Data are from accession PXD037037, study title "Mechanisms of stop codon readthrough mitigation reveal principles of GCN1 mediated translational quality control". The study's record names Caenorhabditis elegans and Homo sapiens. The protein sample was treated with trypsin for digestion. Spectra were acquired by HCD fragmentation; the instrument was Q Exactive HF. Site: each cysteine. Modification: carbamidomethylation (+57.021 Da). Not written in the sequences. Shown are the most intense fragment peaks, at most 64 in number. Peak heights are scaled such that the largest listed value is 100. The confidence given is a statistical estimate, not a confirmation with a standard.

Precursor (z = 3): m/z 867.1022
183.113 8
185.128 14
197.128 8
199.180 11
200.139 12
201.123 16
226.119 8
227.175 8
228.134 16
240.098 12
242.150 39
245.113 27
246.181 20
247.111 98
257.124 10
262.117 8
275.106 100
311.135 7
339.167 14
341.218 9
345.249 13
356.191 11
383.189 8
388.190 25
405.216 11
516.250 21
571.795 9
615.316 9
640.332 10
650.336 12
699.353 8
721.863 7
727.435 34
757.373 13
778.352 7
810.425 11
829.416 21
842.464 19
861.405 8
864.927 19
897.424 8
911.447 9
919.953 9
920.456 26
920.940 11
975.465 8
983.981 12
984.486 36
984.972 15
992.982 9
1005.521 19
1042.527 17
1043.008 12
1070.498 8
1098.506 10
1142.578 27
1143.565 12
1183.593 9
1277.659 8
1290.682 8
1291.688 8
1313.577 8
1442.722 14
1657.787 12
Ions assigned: none made
Top hit: no confident match